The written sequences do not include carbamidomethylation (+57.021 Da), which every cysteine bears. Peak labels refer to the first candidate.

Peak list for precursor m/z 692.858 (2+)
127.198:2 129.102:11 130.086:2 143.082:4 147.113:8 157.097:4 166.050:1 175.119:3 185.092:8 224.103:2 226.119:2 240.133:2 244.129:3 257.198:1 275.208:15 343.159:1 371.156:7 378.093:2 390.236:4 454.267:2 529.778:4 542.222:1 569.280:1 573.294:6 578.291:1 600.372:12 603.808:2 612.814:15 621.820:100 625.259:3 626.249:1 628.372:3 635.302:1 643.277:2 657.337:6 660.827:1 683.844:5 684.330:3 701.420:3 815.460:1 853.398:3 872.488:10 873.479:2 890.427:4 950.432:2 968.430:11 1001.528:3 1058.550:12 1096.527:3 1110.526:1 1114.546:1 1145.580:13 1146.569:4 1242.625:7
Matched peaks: 147.113 (y1 +K) | 275.208 (y2 +K) | 390.236 (y3 +D) | 600.372 (y5 +PI) | 701.420 (y6 +T) | 815.460 (y7 +N) | 872.488 (y8 +G) | 1001.528 (y9 +E) | 1058.550 (y10 +G) | 529.778 (y10++) | 1145.580 (y11 +S) | 573.294 (y11++) | 1242.625 (y12 +P) | 621.820 (y12++) | 657.337 (y13++ +A) | 143.082 (b2 +AA) | 240.133 (b3 +P) | 129.102 (y1-H2O) | 130.086 (y1-NH3) | 257.198 (y2-H2O) | 612.814 (y12-H2O++) | 157.097 (int PS-CO) | 185.092 (int PS) | 244.129 (int DK) | 371.156 (int PSGE) | 454.267 (int PIDK) | 542.222 (int PSGEGN)
Peptide: AAPSGEGNTPIDKK (very high)
Modifications: none | Molecular formula: C58H97N17O22 | Calculated mass: 1383.6994 Da | Matched intensity: 79% | Backbone bonds with an ion: 12 of 13 | Specificity: one end was not made by the enzyme | Stretches of unproven order: P10-I11

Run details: The peptides come from proteins digested with trypsin. Fragmentation was carried out by HCD.